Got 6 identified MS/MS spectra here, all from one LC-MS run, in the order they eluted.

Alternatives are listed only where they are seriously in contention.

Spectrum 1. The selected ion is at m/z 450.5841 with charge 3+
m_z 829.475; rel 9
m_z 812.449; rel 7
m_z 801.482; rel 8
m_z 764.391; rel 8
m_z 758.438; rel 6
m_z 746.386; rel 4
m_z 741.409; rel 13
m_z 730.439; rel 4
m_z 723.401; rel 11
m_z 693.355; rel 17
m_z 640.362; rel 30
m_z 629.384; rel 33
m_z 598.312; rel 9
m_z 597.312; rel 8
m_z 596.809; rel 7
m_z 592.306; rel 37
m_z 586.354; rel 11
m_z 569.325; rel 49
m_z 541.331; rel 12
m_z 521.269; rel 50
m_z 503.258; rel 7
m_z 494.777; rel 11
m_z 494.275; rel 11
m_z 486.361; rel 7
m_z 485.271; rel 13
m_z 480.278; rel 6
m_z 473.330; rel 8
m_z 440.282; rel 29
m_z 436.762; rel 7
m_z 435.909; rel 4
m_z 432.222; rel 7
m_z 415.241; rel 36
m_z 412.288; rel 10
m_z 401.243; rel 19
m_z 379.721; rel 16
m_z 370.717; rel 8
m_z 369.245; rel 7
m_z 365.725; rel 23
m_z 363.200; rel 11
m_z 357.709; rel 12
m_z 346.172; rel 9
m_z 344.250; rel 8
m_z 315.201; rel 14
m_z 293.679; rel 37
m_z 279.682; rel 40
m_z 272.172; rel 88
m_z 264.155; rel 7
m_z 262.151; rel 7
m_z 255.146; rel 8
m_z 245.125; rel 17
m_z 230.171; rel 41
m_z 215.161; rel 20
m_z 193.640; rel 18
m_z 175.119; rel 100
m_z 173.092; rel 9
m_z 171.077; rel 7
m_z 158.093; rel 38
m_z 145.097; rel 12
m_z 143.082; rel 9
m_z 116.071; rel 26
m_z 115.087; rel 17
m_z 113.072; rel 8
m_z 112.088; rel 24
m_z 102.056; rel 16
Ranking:
#1 [TMT6plex]-RAEATAASTSR (0.99)
Protein: Synaptosomal-associated protein 29 (Snap29, Q9ERB0)
Neutral mass: 1348.730 Da
Identified fragments: 102.056 immonium E; 112.088 immonium R-NH3; 115.087 int(AA-CO); 143.082 int(AA); 145.097 int(AT-CO); 158.093 y1-NH3; 173.092 int(AT); 175.119 y1; 193.640 b1(2+); 230.171 intact tag; 245.125 y2-NH3; 262.151 y2; 293.679 b3(2+); 346.172 y3-NH3; 363.200 y3; 370.717 b5-H2O(2+); 379.721 b5(2+); 415.241 b6(2+); 432.222 y4-H2O; 440.282 b2-NH3; 485.271 b8-H2O(2+); 494.275 b8(2+); 494.777 b8(2+) iso1; 503.258 y5-H2O; 521.269 y5; 569.325 b3-NH3; 586.354 b3; 592.306 y6; 640.362 b4-NH3; 693.355 y7; 730.439 a5; 741.409 b5-NH3; 746.386 y8-H2O; 758.438 b5; 764.391 y8; 801.482 a6; 812.449 b6-NH3; 829.475 b6

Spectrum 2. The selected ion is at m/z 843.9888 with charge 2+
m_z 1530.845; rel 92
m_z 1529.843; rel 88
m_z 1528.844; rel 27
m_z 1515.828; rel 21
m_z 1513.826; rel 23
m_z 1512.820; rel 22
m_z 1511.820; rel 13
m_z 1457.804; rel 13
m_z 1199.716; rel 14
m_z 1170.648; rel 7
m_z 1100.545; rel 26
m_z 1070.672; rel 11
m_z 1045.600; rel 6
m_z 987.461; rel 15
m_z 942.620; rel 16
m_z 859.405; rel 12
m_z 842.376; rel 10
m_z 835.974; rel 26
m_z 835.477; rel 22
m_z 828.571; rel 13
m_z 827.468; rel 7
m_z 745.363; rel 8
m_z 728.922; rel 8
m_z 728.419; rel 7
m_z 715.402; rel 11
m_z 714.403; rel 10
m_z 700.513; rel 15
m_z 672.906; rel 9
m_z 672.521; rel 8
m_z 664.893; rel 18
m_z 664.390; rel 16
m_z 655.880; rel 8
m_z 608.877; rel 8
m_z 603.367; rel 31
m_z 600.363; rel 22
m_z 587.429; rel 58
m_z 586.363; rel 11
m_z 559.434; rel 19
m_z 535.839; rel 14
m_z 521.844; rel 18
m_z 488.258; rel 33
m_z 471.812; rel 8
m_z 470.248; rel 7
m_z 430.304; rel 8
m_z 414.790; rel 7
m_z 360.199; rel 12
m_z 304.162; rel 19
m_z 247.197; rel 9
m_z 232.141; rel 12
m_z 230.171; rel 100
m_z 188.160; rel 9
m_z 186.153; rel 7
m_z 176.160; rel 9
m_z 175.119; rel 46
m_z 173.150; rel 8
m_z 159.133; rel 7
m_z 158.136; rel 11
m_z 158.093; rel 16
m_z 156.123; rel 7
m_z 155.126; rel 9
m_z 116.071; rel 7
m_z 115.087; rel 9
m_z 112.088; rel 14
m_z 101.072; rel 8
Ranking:
#1 [TMT6plex]-K[TMT6plex]IQNQEQQGR (0.99)
Protein: Titin (Ttn, A2ASS6)
Neutral mass: 1685.963 Da
Identified fragments: 101.072 immonium Q; 112.088 immonium R-NH3; 158.093 y1-NH3; 175.119 y1; 230.171 intact tag; 232.141 y2; 360.199 y3; 470.248 y4-H2O; 488.258 y4; 535.839 b5(2+); 559.434 a1; 587.429 b1; 600.363 b6(2+); 655.880 b7-NH3(2+); 664.390 b7(2+); 664.893 b7(2+) iso1; 672.521 a2; 700.513 b2; 728.419 b8(2+); 728.922 b8(2+) iso1; 745.363 y6; 828.571 b3; 835.477 prec-NH3(2+); 835.974 prec-NH3(2+) iso1; 842.376 y7-NH3; 859.405 y7; 942.620 b4; 987.461 y8; 1070.672 b5; 1100.545 y9; 1199.716 b6

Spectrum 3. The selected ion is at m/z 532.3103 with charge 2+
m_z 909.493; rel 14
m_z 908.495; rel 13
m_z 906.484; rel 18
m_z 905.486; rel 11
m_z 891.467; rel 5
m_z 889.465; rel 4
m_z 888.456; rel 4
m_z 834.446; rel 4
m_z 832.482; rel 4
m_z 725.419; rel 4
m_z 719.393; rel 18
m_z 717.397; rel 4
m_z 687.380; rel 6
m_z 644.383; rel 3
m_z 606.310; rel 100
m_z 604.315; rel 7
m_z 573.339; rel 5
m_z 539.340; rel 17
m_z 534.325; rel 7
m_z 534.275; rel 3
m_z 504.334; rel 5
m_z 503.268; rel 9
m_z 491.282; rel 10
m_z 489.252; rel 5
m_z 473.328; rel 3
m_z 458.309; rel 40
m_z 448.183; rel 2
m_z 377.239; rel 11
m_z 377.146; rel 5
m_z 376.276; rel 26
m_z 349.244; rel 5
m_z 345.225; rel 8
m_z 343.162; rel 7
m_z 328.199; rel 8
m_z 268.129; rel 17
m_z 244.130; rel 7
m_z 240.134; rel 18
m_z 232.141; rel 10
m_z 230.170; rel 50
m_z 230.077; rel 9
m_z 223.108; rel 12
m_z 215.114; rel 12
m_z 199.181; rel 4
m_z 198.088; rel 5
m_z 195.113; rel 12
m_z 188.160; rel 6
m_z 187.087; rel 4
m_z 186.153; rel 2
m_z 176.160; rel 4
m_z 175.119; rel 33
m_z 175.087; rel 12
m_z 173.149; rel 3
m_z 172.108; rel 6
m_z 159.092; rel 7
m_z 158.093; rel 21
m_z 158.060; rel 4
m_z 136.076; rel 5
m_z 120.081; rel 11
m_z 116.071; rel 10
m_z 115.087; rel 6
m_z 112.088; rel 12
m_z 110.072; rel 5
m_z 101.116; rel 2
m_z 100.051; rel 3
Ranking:
#1 [TMT6plex]-FNDILGR (0.99)
Protein: Casein kinase II subunit alpha (Csnk2a1, Q60737)
Neutral mass: 1062.606 Da
Identified fragments: 112.088 immonium R-NH3; 120.081 immonium F; 158.093 y1-NH3; 175.119 y1; 215.114 y2-NH3; 230.077 int(ND); 230.170 intact tag; 232.141 y2; 328.199 y3-NH3; 343.162 int(NDI); 345.225 y3; 349.244 a1; 377.239 b1; 458.309 y4; 491.282 b2; 573.339 y5; 606.310 b3; 687.380 y6; 719.393 b4; 832.482 b5

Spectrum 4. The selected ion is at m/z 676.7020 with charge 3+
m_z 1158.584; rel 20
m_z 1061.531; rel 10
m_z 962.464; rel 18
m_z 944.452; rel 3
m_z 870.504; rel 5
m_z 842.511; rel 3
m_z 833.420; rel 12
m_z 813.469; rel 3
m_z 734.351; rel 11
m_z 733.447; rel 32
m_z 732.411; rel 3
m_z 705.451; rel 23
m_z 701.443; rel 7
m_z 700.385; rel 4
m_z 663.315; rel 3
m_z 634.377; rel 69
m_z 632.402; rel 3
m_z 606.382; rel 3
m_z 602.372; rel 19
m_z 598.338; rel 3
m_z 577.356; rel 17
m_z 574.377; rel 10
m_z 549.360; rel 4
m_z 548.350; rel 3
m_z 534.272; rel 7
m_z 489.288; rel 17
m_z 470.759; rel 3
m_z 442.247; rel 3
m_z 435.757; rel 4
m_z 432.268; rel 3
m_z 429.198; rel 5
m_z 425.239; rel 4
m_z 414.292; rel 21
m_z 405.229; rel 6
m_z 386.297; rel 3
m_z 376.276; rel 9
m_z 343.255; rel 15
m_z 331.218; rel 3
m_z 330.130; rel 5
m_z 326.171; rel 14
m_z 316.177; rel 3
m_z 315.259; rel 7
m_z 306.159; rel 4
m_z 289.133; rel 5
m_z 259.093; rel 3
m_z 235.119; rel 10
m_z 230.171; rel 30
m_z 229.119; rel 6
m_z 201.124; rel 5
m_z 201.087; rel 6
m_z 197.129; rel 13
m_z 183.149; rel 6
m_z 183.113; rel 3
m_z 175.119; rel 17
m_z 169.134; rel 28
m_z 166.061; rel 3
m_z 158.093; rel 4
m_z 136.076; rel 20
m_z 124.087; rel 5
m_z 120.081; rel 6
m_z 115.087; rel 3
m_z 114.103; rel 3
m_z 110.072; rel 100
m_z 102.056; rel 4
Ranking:
#1 [TMT6plex]-LAYGVHPVEVAEEVMR (0.99)
Protein: Dehydrogenase/reductase SDR family member 7C (Dhrs7c, Q8CHS7)
Neutral mass: 2027.084 Da
Identified fragments: 102.056 immonium E; 110.072 immonium H; 136.076 immonium Y; 158.093 y1-NH3; 169.134 int(PV-CO); 175.119 y1; 197.129 int(PV); 201.087 int(AE); 201.124 int(VE-CO); 229.119 int(VE); 230.171 intact tag; 235.119 int(HP); 259.093 int(EE); 289.133 y2-NH3; 306.159 y2; 315.259 a1; 326.171 int(PVE); 330.130 int(AEE); 343.255 b1; 386.297 a2; 405.229 y3; 414.292 b2; 425.239 int(PVEV); 429.198 int(EVAE); 435.757 b6(2+); 534.272 y4; 549.360 a3; 577.356 b3; 598.338 b9(2+); 606.382 a4; 634.377 b4; 663.315 y5; 705.451 a5; 733.447 b5; 734.351 y6; 833.420 y7; 842.511 a6; 870.504 b6; 944.452 y8-H2O; 962.464 y8; 1061.531 y9; 1158.584 y10

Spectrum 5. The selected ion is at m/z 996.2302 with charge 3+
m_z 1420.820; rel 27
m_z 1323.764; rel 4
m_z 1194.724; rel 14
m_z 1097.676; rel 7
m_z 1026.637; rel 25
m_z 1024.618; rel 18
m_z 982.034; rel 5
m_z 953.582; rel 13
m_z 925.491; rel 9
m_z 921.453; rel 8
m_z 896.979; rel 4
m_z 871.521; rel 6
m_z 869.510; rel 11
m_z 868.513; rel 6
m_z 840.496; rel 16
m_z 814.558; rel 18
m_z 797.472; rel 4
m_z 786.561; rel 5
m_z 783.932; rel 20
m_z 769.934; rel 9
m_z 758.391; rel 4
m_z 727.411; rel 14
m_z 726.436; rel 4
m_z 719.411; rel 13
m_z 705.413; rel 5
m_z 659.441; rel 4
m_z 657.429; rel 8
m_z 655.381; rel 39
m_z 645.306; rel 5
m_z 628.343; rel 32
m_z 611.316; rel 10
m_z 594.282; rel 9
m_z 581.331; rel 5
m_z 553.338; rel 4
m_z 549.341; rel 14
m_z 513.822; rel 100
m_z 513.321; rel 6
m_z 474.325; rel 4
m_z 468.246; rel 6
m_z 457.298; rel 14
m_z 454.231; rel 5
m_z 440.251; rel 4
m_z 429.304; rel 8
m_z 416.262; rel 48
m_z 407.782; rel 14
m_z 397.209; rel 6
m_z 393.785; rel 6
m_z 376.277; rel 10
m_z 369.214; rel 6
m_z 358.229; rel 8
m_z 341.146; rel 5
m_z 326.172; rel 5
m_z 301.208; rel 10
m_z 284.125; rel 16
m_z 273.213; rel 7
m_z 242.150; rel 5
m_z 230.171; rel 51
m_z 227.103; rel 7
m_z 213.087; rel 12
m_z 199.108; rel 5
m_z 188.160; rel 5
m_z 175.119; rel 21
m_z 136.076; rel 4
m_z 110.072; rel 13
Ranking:
#1 [TMT6plex]-AGVK[TMT6plex]PDAPDQEPEGLALLVPDIQR (0.99)
Protein: Dual E2 ubiquitin-conjugating enzyme/E3 ubiquitin-protein ligase BIRC6 (Birc6, O88738)
Neutral mass: 2985.669 Da
Identified fragments: 175.119 y1; 199.108 int(EP-CO); 213.087 int(PD); 227.103 int(EP); 230.171 intact tag; 242.150 int(IQ); 273.213 a1; 284.125 int(PDA); 301.208 b1; 326.172 int(PDI); 341.146 int(PDQ); 358.229 b2; 397.209 int(PEGL); 407.782 b4(2+); 416.262 y3; 429.304 a3; 454.231 int(PDIQ); 457.298 b3; 468.246 int(PEGLA); 513.822 b6(2+); 549.341 b7(2+); 581.331 int(PEGLAL); 611.316 y5-NH3; 628.343 y5; 655.381 b9(2+); 719.411 b10(2+); 727.411 y6; 783.932 b11(2+); 786.561 a4; 814.558 b4; 840.496 y7; 896.979 b13(2+); 925.491 b14(2+); 953.582 y8; 982.034 b15(2+); 1024.618 y9; 1026.637 b6; 1097.676 b7; 1194.724 b8; 1323.764 y12; 1420.820 y13

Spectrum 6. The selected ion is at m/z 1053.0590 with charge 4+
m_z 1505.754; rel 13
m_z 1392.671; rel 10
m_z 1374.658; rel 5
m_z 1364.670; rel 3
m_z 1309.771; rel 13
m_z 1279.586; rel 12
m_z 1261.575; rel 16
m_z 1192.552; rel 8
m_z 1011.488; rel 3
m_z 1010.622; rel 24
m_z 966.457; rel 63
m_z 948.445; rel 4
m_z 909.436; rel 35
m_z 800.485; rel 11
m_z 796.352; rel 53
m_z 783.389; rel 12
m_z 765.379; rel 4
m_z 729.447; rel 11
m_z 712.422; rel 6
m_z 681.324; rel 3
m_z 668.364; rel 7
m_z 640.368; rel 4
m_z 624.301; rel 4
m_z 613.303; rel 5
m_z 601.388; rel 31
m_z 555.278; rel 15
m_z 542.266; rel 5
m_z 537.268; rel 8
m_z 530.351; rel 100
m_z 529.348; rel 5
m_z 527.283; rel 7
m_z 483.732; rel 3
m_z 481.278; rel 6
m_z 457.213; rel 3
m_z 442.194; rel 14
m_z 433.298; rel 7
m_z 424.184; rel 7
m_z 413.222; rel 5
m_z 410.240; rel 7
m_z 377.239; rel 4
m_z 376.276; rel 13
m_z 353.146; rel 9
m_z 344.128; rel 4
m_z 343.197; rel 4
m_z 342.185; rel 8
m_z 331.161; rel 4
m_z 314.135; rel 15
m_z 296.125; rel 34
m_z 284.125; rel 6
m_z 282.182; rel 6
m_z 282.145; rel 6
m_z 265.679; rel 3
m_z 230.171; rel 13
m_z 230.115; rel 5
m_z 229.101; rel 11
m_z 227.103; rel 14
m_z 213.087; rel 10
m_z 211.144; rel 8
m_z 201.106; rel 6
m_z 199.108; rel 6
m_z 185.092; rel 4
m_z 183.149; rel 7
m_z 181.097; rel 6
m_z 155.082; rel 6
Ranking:
#1 [TMT6plex]-FC[Carbamidomethyl]SGDLGPESILPDTQLLDPMLAEAPTTPLAQAPGK[TMT6plex] (0.99)
Protein: Long-chain fatty acid transport protein 1 (Slc27a1, Q60714)
Neutral mass: 4208.207 Da
Identified fragments: 155.082 int(GP); 181.097 int(PT-H2O); 183.149 int(LP-CO); 185.092 int(PD-CO); 199.108 int(PT); 201.106 int(PM-CO); 211.144 int(LP); 213.087 int(PD); 227.103 int(PE); 229.101 int(PM); 230.115 int(TQ); 230.171 intact tag; 265.679 y3(2+); 282.182 int(PLA); 284.125 int(GPE); 296.125 int(PES-H2O); 314.135 int(PES); 342.185 int(PML); 343.197 int(TQL); 344.128 int(DPM); 376.276 y1; 377.239 b1; 410.240 int(PLAQ); 413.222 int(PMLA); 433.298 y2; 442.194 int(PDTQ); 457.213 int(LDPM); 481.278 int(PLAQA); 530.351 y3; 537.268 b2; 542.266 int(PMLAE); 555.278 int(PDTQL); 601.388 y4; 613.303 int(PMLAEA); 624.301 b3; 668.364 int(PDTQLL); 681.324 b4; 712.422 y5-NH3; 729.447 y5; 796.352 b5; 800.485 y6; 909.436 b6; 948.445 b7-H2O; 966.457 b7; 1010.622 y8; 1192.552 b9; 1261.575 b10-H2O; 1279.586 b10; 1309.771 y11; 1364.670 a11; 1374.658 b11-H2O; 1392.671 b11; 1505.754 b12

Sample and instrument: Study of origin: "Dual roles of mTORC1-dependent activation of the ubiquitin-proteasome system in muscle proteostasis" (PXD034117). The analysed material came from Mus musculus. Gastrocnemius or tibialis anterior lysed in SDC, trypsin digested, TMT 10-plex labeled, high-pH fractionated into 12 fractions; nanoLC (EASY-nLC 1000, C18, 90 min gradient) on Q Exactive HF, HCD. The sample: material: skeletal muscle. Protease for the digest: trypsin. Recorded on Q Exactive HF.